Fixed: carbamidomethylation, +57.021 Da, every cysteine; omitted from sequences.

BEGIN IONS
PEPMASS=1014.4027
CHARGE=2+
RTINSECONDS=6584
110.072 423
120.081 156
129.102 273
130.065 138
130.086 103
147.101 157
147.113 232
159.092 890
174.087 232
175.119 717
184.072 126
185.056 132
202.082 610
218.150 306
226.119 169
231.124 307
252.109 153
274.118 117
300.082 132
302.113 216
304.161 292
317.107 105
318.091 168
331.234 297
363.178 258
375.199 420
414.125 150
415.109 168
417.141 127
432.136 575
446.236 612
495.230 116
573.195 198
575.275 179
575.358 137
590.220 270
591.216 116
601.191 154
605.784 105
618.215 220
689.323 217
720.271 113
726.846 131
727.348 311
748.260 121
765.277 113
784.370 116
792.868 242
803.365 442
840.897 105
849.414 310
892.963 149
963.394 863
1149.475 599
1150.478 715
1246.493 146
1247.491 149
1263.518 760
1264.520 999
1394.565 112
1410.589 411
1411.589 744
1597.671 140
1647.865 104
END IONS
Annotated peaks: F immonium at 120.081, W immonium at 159.092, a2 at 174.087, y1 at 175.119, b2-18 at 184.072, b2-17 at 185.056, b2 at 202.082, internal DW-28 at 274.118, b3-17 at 300.082, internal DW at 302.113, y2 at 304.161, b3 at 317.107, internal SDD at 318.091, y3 at 375.199, b4-18 at 414.125, b4-17 at 415.109, internal DDW at 417.141, b4 at 432.136, y4 at 446.236, y5 at 575.275, a5 at 590.220, b5-17 at 601.191, b5 at 618.215, y6 at 689.323, b6-17 at 748.260, b6 at 765.277, y7 at 803.365, y8 at 963.394, y9 at 1149.475, y9 13C at 1150.478, y10-17 at 1246.493, y10-17 13C at 1247.491, y10 at 1263.518, y10 13C at 1264.520, y11 at 1410.589
Call: NSDDWFNWCNNEAAER
Estimated probability: 99%
Share of listed intensity explained: 67%
Cleavages seen: 14 of 15
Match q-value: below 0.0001
Precursor neutral mass: 2026.791 Da

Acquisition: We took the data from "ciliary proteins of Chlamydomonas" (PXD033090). organism=Chlamydomonas reinhardtii. The study asks how different transition zone proteins control the protein composition of cilia in Chlamydomonas reinhardtii. Cilia were isolated from wild type and three transition zone mutants (tctn1, cep290, nphp4) and profiled by label-free proteomics. The sample: strain: 21gr (CC-1690, mt+); genotype: wild type; material: cilia. Proteolysis was carried out with trypsin. Setup: Q Exactive HF, HCD.